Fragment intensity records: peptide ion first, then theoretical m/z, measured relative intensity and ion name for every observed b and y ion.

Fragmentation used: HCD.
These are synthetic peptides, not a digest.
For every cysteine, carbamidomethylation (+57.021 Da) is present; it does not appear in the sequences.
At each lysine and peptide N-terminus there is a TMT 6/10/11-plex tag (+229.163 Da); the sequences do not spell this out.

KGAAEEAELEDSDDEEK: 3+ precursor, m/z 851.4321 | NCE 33
294.218 4 b1 2+
322.728 5 b2 2+
358.247 16 b3 2+
376.276 39 y1
393.766 15 b4 2+
458.287 47 b5 2+
505.318 30 y2
522.808 100 b6 2+
558.327 63 b7 2+
587.428 12 b1
622.848 85 b8 2+
634.361 30 y3
644.450 4 b2
679.390 16 b9 2+
715.487 9 b3
743.911 9 b10 2+
749.388 26 y4
786.524 8 b4
801.425 10 b11 2+
864.415 12 y5
902.454 1 b13 2+
915.566 12 b5
951.447 26 y6
959.968 2 b14 2+
1044.609 17 b6
1066.474 22 y7
1115.646 10 b7
1195.516 14 y8
1244.689 14 b8
1308.600 5 y9
1357.773 2 b9
1437.643 2 y10
1486.815 1 b10
1508.680 2 y11
1601.842 1 b11

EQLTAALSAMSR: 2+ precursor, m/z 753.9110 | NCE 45
175.119 87 y1
262.151 18 y2
393.191 10 y3
464.229 16 y4
487.271 100 b2
551.261 14 y5
600.355 44 b3
664.345 7 y6
701.403 52 b4
735.382 9 y7
772.440 64 b5
806.419 12 y8
843.477 49 b6
907.467 9 y9
956.561 7 b7
1020.551 8 y10
1043.593 3 b8
1332.703 5 b11

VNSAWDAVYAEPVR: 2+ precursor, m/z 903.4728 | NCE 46
175.119 97 y1
274.187 4 y2
329.239 53 b1
371.240 100 y3
443.282 46 b2
500.283 7 y4
530.314 46 b3
571.320 10 y5
601.351 58 b4
734.383 8 y6
787.430 8 b5
833.452 4 y7
902.457 63 b6
904.489 39 y8
973.494 33 b7
1019.516 4 y9
1072.562 8 b8

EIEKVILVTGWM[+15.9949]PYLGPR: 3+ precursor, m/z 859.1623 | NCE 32
175.119 3 y1
272.172 3 y2
329.193 7 y3
359.213 13 b1
472.297 5 b2
479.802 19 b4 2+
529.337 52 b5 2+
585.879 93 b6 2+
601.339 6 b3
642.421 100 b7 2+
691.955 63 b8 2+
702.393 25 y6
742.479 45 b9 2+
770.989 25 b10 2+
849.429 6 y7
864.029 11 b11 2+
937.547 18 b12 2+
1035.508 5 y8
1057.666 3 b5
1092.530 9 y9
1109.137 3 y17 2+
1170.750 3 b6
1193.577 11 y10
1292.646 5 y11
1405.730 5 y12